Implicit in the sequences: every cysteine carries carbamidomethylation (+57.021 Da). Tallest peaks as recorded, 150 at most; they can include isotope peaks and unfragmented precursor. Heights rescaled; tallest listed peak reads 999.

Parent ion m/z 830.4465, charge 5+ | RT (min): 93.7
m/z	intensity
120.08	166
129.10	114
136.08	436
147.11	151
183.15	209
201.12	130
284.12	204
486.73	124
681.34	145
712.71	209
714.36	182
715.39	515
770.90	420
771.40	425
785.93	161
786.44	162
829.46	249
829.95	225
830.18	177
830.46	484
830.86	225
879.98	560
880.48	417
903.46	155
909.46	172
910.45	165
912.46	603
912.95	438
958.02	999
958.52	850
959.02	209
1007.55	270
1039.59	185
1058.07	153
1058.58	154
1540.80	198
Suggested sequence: LMHGELVEKENFLPEGPITVGVTSGASTPDKVVEDVLIK, high
Bonds covered: 11 of 38
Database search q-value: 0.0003
Protein match: 4-hydroxy-3-methylbut-2-enyl diphosphate reductase (HDR, D0VNY3)
Residues: 410-448
Protein's organism: Solanum lycopersicum
Order not shown by the fragments: L1-L6, V7-E8, K9-F12, P14-G16, P17-I18, G21-V22, T23-S24, G25-I38
Peak assignments: imm. F = 120.08; y1-H2O = 129.10; y1 = 147.11; internal-TV = 201.12; internal-PEG = 284.12; b6 = 681.34; b12 2+ = 714.36; b13 2+ = 770.90; b13 2+ M+1 = 771.40; y15 2+ = 785.93; y17 2+ = 879.98; y17 2+ M+1 = 880.48; b16-H2O 2+ = 903.46; b8 = 909.46; b8 M+1 = 910.45; b16 2+ = 912.46; y19 2+ = 958.02; y19 2+ M+1 = 958.52; y19 2+ M+2 = 959.02; y20 2+ = 1007.55; y21 2+ = 1058.07; y21 2+ M+1 = 1058.58; b13 = 1540.80

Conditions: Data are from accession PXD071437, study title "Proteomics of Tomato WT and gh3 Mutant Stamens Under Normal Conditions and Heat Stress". The sample was prepared from Solanum lycopersicum. Stamens ground, lysed in SDT buffer, FASP tryptic digestion, nano-UPLC coupled to Q Exactive Plus orbitrap mass spectrometer. Conditions of this sample: strain: Micro-Tom; material: stamens from 10 mm floral buds. Proteins were digested with trypsin.